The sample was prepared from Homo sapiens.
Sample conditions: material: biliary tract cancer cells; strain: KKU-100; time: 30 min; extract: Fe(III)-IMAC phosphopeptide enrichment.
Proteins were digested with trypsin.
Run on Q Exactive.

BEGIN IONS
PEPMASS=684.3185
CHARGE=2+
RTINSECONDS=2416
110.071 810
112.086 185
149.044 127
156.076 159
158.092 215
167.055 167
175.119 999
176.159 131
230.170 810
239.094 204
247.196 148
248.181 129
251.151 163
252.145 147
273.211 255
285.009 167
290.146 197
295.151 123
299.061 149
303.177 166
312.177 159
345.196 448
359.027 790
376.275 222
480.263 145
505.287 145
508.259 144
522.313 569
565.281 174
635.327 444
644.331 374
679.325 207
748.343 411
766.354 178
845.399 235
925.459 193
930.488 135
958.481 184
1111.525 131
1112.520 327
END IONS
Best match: [TMT6plex]-DYGNS[Phospho]PLHR
Confidence: almost certain
Modified residues: a TMT 6/10/11-plex tag on the N-terminus and phosphorylation on S5
Precursor mass error: -0.7 ppm
Explained intensity: 61%
Protein match: Polypyrimidine tract-binding protein 1 (PTBP1, P26599)
Observed mass: 1366.622 Da
Stretches of unproven order: P6-L7
Fragment annotation:
  175.12 y1 +R
  312.18 y2 +H
  522.31 y4 +PL
  345.20 b1 +[TMT6plex]-D
  508.26 b2 +Y
  565.28 b3 +G
  679.33 b4 +N
  158.09 y1-NH3
  295.15 y2-NH3
  505.29 y4-NH3
  925.46 y8-H3PO4
  748.34 b5-H3PO4
  845.40 b6-H3PO4
  958.48 b7-H3PO4
  480.26 a2
  635.33 parent-H3PO4++
  251.15 int(LH)
  110.07 imm H
  112.09 imm R-NH3
  230.17 cleaved tag